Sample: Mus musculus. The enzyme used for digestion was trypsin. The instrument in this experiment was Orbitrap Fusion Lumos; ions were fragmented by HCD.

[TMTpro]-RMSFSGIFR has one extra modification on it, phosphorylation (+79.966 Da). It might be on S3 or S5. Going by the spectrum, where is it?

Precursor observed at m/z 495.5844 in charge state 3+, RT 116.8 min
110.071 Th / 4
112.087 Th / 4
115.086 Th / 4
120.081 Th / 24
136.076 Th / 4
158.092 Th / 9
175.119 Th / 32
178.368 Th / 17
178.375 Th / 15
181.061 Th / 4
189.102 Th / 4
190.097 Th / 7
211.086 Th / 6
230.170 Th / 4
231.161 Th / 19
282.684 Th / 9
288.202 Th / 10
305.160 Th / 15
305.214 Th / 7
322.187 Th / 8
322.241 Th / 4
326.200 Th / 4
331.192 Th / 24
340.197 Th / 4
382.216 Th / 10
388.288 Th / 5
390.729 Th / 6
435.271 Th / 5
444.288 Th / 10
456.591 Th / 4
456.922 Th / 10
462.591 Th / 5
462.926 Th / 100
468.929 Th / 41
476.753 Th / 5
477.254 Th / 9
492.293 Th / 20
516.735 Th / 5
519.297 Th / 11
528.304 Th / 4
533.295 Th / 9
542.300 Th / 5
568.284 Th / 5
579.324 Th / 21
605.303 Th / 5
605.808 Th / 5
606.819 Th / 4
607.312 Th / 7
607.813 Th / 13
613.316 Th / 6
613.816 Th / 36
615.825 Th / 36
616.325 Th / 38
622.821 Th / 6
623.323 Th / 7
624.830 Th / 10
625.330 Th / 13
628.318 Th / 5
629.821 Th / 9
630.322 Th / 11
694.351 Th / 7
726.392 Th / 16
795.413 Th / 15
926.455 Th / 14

Placement on S3 fits y5 at 579.324 and y6 at 726.392; placement on S5 does not. The site is S3, and the peptide is written [TMTpro]-RMS[Phospho]FSGIFR.

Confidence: 99%
Annotation:
* 112.087 = immonium R-NH3
* 120.081 = immonium F
* 158.092 = y1-NH3
* 175.119 = y1
* 231.161 = b1(2+)
* 305.160 = y2-NH3
* 305.214 = whole tag
* 322.187 = y2
* 331.192 = b3-H3PO4(2+)
* 435.271 = y3
* 462.926 = prec-H3PO4(3+)
* 476.753 = b6-H3PO4(2+)
* 492.293 = y4
* 516.735 = b6-H2O(2+)
* 533.295 = b7-H3PO4(2+)
* 579.324 = y5
* 726.392 = y6
* 795.413 = y7-H3PO4
* 926.455 = y8-H3PO4